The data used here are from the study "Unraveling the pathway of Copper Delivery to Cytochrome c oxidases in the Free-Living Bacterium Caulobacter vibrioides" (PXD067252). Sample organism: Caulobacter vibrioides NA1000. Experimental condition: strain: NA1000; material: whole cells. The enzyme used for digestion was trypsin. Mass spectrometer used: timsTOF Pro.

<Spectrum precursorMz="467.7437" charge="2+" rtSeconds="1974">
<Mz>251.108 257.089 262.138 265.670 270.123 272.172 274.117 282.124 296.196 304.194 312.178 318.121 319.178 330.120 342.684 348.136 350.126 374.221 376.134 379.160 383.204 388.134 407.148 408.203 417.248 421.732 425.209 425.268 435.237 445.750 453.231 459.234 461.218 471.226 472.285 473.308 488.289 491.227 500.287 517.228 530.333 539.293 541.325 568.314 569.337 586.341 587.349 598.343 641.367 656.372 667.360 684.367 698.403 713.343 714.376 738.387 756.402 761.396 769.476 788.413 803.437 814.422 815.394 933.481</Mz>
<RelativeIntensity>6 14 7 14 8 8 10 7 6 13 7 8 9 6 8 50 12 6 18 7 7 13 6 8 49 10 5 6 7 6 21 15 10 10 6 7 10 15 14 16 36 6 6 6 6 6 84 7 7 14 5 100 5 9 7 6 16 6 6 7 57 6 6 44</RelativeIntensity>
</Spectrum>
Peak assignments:
ion	m/z
y3	417.248
y4	530.333
y4++	265.670
y5	587.349
y6	656.372
y7	803.437
b3	348.136
y5-H2O	569.337
precursor-NH3++	459.234
internal FS[-18.0106]G	274.117
Hits:
1. MFS[-18.0106]GIIER (confidence 90%)
Calculated monoisotopic mass: 933.4742 Da
Bonds covered: 5 of 7
From protein: Riboflavin synthase (CCNA_00930, A0A0H3C6P4)